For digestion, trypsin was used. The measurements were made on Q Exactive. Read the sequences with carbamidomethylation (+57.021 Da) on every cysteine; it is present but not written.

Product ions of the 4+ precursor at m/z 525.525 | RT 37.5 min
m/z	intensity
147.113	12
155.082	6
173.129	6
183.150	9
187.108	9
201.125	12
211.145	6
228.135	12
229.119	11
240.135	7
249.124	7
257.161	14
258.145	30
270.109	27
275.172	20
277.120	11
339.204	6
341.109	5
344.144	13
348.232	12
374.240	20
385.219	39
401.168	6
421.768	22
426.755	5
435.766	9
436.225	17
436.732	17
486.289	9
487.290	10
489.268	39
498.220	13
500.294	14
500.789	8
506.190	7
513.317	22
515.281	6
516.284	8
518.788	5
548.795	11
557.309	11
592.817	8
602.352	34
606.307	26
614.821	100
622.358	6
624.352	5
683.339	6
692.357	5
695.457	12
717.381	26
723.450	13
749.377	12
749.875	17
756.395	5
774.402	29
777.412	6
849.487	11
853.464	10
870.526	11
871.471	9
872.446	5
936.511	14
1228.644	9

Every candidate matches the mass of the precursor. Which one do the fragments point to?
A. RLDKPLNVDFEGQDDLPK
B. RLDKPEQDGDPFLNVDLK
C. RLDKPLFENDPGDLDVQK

Pick C, RLDKPLFENDPGDLDVQK.

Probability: 99%
Fragment annotation: 147.113 = y1+, 275.172 = y2+, 374.240 = y3+, 489.268 = y4+, 602.352 = y5+, 717.381 = y6+, 774.402 = y7+, 436.225 = y8++, 385.219 = b3+, 513.317 = b4+, 257.161 = b4++, 723.450 = b6+, 870.526 = b7+, 435.766 = b7++, 500.294 = b8++, 557.309 = b9++, 1228.644 = b10+, 614.821 = b10++, 749.377 = b13++, 258.145 = y2-NH3+, 756.395 = y7-H2O+, 426.755 = b7-H2O++, 548.795 = b9-NH3++, 606.307 = b10-NH3++, 683.339 = b12-NH3++, 695.457 = a6+, 155.082 = int PG, 183.150 = int PL-CO, 201.125 = int LD-CO, 211.145 = int PL, 228.135 = int VQ, 229.119 = int LD, 249.124 = int FE-CO, 270.109 = int DPG, 277.120 = int FE, 344.144 = int DLD, 401.168 = int GDLD, 498.220 = int PGDLD, 506.190 = int FEND, 749.875 = b13++ M+1